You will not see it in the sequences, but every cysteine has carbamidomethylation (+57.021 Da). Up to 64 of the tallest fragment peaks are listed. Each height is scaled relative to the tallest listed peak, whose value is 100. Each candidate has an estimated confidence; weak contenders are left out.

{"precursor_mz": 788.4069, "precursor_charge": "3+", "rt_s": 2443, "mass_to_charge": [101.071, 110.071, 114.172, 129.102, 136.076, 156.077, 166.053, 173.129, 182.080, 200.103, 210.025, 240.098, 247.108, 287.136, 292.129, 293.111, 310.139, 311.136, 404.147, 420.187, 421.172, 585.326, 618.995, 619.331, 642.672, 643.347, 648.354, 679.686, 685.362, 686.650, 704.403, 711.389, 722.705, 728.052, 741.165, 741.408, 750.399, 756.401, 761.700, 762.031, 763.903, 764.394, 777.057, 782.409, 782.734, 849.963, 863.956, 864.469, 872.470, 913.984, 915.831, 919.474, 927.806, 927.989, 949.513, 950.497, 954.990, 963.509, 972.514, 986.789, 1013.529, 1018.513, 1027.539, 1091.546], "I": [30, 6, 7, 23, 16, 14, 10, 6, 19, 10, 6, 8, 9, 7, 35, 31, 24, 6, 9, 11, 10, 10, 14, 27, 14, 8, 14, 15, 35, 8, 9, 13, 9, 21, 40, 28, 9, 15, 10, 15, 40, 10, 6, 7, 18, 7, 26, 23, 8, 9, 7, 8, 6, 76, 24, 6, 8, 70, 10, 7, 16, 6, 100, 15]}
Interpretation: KAKASQRRQDLEDSLQAQQY - very likely
Molecular formula: C98H163N33O35; Mass error: -0.0 ppm; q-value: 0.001; Protein match: Spectrin alpha chain, non-erythrocytic 1 (SPTAN1, Q13813); Location: 876-895; Measured neutral mass: 2362.199 Da
Peak annotations:
mz,ion
101.071,imm. Q
136.076,imm. Y
182.080,y1
200.103,internal-QA
287.136,internal-ASQ
292.129,y2-H2O
293.111,y2-NH3
310.139,y2
420.187,y3-H2O
421.172,y3-NH3
585.326,b10++
763.903,b13++
782.734,precursor-NH3+++
863.956,b15++
919.474,b16-NH3++
927.989,b16++
954.990,b17-NH3++
963.509,b17++
1027.539,b18++

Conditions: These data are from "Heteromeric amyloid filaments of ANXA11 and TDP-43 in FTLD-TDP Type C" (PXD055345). Taxonomy: Homo sapiens. Conditions of this sample: material: prefrontal cortex, sarkosyl-insoluble filament extract; clinical group: FTLD-TDP type C; extract: sarkosyl-insoluble, chymotrypsin digest; fraction: 4. Proteins were proteolysed with chymotrypsin. Peptides were fragmented with HCD and the spectra were recorded on Q Exactive Plus.